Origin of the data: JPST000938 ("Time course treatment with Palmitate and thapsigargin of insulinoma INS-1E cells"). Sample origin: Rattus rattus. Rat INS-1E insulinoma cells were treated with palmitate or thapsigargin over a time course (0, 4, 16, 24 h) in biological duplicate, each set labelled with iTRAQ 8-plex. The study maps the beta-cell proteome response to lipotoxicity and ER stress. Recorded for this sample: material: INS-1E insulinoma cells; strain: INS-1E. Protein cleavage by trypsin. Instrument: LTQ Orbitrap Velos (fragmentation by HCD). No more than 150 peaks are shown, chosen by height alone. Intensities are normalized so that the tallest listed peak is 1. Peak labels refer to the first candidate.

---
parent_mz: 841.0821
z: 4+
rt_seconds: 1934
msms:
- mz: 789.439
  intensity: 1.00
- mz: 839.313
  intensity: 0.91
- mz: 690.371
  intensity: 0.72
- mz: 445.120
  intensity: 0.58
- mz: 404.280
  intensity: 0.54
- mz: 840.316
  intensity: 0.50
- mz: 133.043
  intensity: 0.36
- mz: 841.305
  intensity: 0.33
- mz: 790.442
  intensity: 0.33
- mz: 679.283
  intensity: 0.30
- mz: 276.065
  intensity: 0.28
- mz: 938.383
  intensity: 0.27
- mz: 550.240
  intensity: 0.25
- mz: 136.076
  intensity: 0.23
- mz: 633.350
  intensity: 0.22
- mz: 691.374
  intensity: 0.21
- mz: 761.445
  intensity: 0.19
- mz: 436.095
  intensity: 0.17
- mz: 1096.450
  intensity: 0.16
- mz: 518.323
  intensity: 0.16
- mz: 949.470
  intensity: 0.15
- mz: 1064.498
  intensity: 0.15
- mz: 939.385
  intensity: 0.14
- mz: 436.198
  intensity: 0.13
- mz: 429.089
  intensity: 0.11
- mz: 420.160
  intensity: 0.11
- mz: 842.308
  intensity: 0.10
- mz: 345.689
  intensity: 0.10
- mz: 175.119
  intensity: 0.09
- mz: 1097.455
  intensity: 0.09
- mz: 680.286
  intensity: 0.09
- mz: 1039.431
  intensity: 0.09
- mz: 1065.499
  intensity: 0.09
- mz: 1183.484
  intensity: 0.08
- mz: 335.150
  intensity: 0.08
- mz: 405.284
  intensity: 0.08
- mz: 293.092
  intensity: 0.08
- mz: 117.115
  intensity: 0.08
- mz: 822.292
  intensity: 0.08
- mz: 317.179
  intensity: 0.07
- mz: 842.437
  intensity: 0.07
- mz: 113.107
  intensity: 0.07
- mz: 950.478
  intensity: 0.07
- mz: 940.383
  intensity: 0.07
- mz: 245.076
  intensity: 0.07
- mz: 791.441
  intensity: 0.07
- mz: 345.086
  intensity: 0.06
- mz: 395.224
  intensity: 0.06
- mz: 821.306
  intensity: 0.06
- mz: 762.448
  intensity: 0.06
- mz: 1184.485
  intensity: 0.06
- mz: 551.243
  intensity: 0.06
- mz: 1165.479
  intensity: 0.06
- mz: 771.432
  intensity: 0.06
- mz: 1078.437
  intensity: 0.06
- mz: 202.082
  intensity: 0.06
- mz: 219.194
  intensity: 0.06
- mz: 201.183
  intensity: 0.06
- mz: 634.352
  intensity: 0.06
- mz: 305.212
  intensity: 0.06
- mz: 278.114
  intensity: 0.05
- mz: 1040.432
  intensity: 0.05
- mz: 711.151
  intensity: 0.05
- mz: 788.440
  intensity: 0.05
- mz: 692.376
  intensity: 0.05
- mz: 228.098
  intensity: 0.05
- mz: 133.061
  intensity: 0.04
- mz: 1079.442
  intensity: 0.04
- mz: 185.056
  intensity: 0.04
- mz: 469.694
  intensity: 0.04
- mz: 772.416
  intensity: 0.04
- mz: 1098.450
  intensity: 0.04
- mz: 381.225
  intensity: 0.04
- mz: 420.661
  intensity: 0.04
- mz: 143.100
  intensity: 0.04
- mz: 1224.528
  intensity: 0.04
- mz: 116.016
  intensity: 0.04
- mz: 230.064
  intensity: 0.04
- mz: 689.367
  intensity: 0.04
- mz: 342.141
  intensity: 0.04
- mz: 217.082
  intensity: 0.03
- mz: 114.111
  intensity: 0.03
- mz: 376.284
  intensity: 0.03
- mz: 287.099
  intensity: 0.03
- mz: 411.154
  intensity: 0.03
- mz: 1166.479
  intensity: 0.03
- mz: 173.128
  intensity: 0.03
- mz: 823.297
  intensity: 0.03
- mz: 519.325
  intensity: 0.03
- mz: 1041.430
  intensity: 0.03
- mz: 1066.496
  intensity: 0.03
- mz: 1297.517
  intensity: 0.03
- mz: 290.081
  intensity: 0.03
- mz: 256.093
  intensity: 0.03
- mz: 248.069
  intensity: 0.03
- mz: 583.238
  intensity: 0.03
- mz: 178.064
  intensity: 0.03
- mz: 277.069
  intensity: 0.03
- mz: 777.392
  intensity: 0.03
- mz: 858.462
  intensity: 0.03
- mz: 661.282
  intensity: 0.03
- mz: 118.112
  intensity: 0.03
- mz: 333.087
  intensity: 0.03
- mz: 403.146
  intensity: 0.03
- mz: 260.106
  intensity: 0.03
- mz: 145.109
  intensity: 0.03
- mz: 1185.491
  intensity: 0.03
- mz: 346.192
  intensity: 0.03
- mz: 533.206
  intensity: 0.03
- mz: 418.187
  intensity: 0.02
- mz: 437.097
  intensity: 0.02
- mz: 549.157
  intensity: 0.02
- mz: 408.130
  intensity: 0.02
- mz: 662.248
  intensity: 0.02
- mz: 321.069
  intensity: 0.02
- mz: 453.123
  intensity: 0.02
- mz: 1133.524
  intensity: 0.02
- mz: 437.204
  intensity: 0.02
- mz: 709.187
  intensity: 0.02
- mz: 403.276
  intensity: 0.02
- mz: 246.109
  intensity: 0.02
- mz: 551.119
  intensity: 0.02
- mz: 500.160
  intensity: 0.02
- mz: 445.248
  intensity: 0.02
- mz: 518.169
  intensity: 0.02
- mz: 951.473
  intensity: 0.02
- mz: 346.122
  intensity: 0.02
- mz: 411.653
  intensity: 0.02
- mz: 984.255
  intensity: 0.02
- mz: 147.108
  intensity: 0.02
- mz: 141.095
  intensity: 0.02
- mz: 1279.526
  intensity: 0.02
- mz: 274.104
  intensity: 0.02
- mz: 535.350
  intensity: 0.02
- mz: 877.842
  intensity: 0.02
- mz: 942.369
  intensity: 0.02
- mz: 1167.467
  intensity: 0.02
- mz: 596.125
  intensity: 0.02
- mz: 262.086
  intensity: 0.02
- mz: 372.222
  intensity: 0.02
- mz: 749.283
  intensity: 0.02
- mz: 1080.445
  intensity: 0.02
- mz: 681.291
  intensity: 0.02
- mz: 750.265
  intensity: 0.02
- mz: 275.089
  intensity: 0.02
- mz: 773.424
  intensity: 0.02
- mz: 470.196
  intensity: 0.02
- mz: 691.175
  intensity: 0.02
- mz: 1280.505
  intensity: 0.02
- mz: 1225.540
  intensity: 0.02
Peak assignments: reporter (113.107), reporter (114.111), reporter (117.115), reporter (118.112), imm(C(cam)) (133.043), imm(Y) (136.076), y1 (175.119), internal-NS (202.082), internal-TD (217.082), internal-SGT-H2O (228.098), internal-DE (245.076), internal-SGT (246.109), internal-C[Carbamidomethyl]D-CO (248.069), internal-DGT-H2O (256.093), internal-VC[Carbamidomethyl] (260.106), internal-TC[Carbamidomethyl] (262.086), internal-DGT (274.104), internal-C[Carbamidomethyl]D (276.065), internal-C[Carbamidomethyl]D isotope (277.069), internal-YN (278.114), internal-NDG (287.099), internal-C[Carbamidomethyl]E (290.081), intact tag (305.212), internal-C[Carbamidomethyl]C[Carbamidomethyl] (321.069), internal-C[Carbamidomethyl]DG (333.087), y2 (335.150), internal-TDE (346.122), a1 (376.284), internal-GTDE (403.146), b1 (404.280), b1 isotope (405.284), y6-H2O++ (411.154), y6-H2O++ isotope (411.653), y3-H2O (418.187), y6++ (420.160), y6++ isotope (420.661), internal-C[Carbamidomethyl]DC[Carbamidomethyl] (436.095), y3 (436.198), internal-C[Carbamidomethyl]DC[Carbamidomethyl] isotope (437.097), y3 isotope (437.204), y7++ (469.694), y7++ isotope (470.196), b2 (518.323), b2 isotope (519.325), y4 (550.240), internal-DC[Carbamidomethyl]C[Carbamidomethyl]D (551.119), y4 isotope (551.243), y10-H2O++ (583.238), internal-C[Carbamidomethyl]DC[Carbamidomethyl]C[Carbamidomethyl] (596.125), b3 (633.350), b3 isotope (634.352), y5 (679.283), y5 isotope (680.286), y5 2nd isotope (681.291), b4 (690.371), b4 isotope (691.374), b4 2nd isotope (692.376), a5 (761.445), a5 isotope (762.448), b5-H2O (771.432), b5-NH3 (772.416), b5-NH3 isotope (773.424), b5 (789.439), b5 isotope (790.442), b5 2nd isotope (791.441), y6-H2O (821.306), y6-NH3 (822.292), y6-NH3 isotope (823.297), y6 (839.313), y6 isotope (840.316), y6 2nd isotope (841.305), y6 3rd isotope (842.308), y7 (938.383), y7 isotope (939.385), y7 2nd isotope (940.383), b6 (949.470), b6 isotope (950.478), b6 2nd isotope (951.473), y8 (1039.431), y8 isotope (1040.432), y8 2nd isotope (1041.430), b7 (1064.498), b7 isotope (1065.499), b7 2nd isotope (1066.496), y9-H2O (1078.437), y9-H2O isotope (1079.442), y9-H2O 2nd isotope (1080.445), y9 (1096.450), y9 isotope (1097.455), y9 2nd isotope (1098.450), y10-H2O (1165.479), y10-H2O isotope (1166.479), y10-H2O 2nd isotope (1167.467), y10 (1183.484), y10 isotope (1184.485), y10 2nd isotope (1185.491), b8 (1224.528), b8 isotope (1225.540), y11-H2O (1279.526), y11-NH3 (1280.505), y11 (1297.517)
Proposed sequence: [iTRAQ8plex]-VNDGVC[Carbamidomethyl]DC[Carbamidomethyl]C[Carbamidomethyl]DGTDEYNSGTVC[Carbamidomethyl]ENTC[Carbamidomethyl]R (confidence 0.99)
Chemical formula: C121[13C]7H201N40[15N]O55S5
Monoisotopic mass: 3360.3000 Da
Error: -0.2 ppm
Backbone bonds with an ion: 19 of 25
Protein match: Glucosidase 2 subunit beta (Prkcsh, F7EM53)
Protein positions: 91-116
Residues the ladder does not order: C9-Y15